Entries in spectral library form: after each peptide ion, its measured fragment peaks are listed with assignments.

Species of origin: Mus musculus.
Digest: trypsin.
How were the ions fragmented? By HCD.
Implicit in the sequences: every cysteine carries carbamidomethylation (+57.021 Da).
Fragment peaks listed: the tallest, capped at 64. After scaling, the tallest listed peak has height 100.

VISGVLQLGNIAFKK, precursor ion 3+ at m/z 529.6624
120.081 : 6 (immonium F)
129.102 : 25 (y1-H2O)
130.087 : 4 (y1-NH3)
131.118 : 5
136.076 : 3
147.113 : 8 (y1)
175.121 : 5
178.054 : 4
185.166 : 100 (a2)
199.108 : 9
201.124 : 13 (int IS)
213.161 : 19 (b2)
214.158 : 4 (int LQ-CO)
224.064 : 6
230.139 : 6
242.152 : 17 (int LQ)
243.152 : 3
244.131 : 49 (int SGV)
246.158 : 11
275.211 : 12 (y2)
276.174 : 8 (int FK)
285.158 : 8 (int LGN)
329.221 : 7 (a4)
356.194 : 5 (int GNIA)
357.217 : 16 (b4)
358.211 : 3
365.147 : 5
422.280 : 11 (y3)
423.150 : 4
434.653 : 3
440.251 : 4
467.117 : 4
467.265 : 4
468.258 : 5
485.280 : 5
486.266 : 3
493.319 : 13 (y4)
500.809 : 5
501.303 : 9 (y9-NH3(2+))
503.266 : 4
509.282 : 5
510.297 : 4
548.826 : 4
549.336 : 4
566.350 : 10 (y10(2+))
566.861 : 9
580.319 : 3
598.354 : 3
606.413 : 4 (y5)
627.231 : 4
687.917 : 11 (y13(2+))
688.424 : 24
731.261 : 3
744.477 : 3
744.963 : 4
764.326 : 4
777.475 : 41 (y7)
890.561 : 31 (y8)
892.558 : 6
1000.617 : 3
1001.597 : 15 (y9-NH3)
1018.623 : 11 (y9)
1131.716 : 7 (y10)
1132.705 : 9
Conf.: 99%

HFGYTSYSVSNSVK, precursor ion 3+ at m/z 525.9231
120.081 : 4 (immonium F)
129.103 : 13 (y1-H2O)
130.087 : 8 (y1-NH3)
131.117 : 6
136.076 : 100 (immonium Y)
146.064 : 14
147.113 : 17 (y1)
159.114 : 13 (int SV-CO)
173.130 : 5
174.059 : 10
175.120 : 4
187.108 : 4 (int SV)
202.084 : 6 (int SN)
216.099 : 4
223.109 : 16 (int SY-CO)
226.084 : 6
239.119 : 5
242.078 : 4
251.103 : 6 (int SY)
257.142 : 9 (a2)
271.107 : 9
274.130 : 4
285.138 : 23 (b2)
289.123 : 9
294.634 : 6 (b5-H2O(2+))
307.146 : 21
313.118 : 5
324.150 : 9 (b3-H2O)
329.147 : 4
330.157 : 4
333.217 : 10 (y3)
342.165 : 8
370.175 : 10
388.188 : 4 (int SVSN)
420.234 : 12
439.193 : 4
447.262 : 8 (y4)
477.232 : 8 (a4)
504.170 : 4
505.227 : 14 (b4)
534.294 : 55 (y5)
566.264 : 13
588.264 : 18 (b5-H2O)
606.273 : 4 (b5)
633.364 : 24 (y6)
635.323 : 13
657.287 : 16 (b12-NH3(2+))
675.297 : 31 (b6-H2O)
679.355 : 14
693.312 : 15 (b6)
702.387 : 4 (y7-H2O)
720.397 : 56 (y7)
732.345 : 5
749.366 : 13
774.450 : 4
801.444 : 7
838.381 : 5
856.370 : 5 (b7)
860.393 : 6
861.390 : 6
878.412 : 14
883.462 : 7 (y8)
888.484 : 6
925.388 : 7 (b8-H2O)
Conf.: 99%